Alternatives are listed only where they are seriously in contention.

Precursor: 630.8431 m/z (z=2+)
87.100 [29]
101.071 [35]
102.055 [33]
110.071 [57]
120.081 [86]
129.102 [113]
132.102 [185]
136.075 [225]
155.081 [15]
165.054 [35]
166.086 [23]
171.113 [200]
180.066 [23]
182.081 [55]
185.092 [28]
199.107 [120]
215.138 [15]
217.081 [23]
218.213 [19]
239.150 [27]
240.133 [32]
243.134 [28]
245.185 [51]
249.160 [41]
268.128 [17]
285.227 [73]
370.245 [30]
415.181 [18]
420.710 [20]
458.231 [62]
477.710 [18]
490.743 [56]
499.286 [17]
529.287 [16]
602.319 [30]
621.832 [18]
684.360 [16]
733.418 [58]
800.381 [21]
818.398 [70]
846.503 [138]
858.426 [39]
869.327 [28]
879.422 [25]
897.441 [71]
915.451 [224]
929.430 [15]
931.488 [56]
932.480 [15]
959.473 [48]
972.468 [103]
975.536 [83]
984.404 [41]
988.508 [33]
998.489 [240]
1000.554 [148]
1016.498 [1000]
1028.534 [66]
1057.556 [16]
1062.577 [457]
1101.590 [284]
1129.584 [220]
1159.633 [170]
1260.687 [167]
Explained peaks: 132.10: y(1)+ +L, 245.19: y(2)+ +I, 733.42: y(7)+, 846.50: y(8)+ +L, 975.54: y(9)+ +E, 1062.58: y(10)+ +S, 1159.63: y(11)+ +P, 199.11: b(2)+ +TP, 415.18: b(4)+ +SE, 684.36: b(6)+ +LR, 858.43: b(8)+ +SS, 959.47: b(9)+ +T, 1016.50: b(10)+ +G, 1129.58: b(11)+ +I, 268.13: b(3)-H2O+, 420.71: b(8)-H2O++, 998.49: b(10)-H2O+, 171.11: a(2)+, 931.49: a(9)+, 988.51: a(10)+, 1101.59: a(11)+, 621.83: precursor-H2O++, 185.09: int. PS, 215.14: int. EL-CO, 217.08: int. SE, 243.13: int. EL, 102.06: E immonium
Proposed peptide: TPSELRSSTGIL
Est. probability: 0.99
Other candidates: none in contention
Modified residues: none
Molecular formula: C53H93N15O20
Monoisotopic mass: 1259.6721 Da
Mass error: -0.4 ppm
Matched intensity: 63%
Backbone bonds with an ion: 10 of 11
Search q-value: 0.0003
Precursor neutral mass: 1259.672 Da
Residues whose order the peaks leave open: none

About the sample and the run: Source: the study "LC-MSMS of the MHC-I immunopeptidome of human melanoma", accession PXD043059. Sample species: Homo sapiens. Conditions of this sample: extract: MHC class I immunoprecipitated peptides. No protease step here; the peptides were measured undigested. Spectrometer: orbitrap.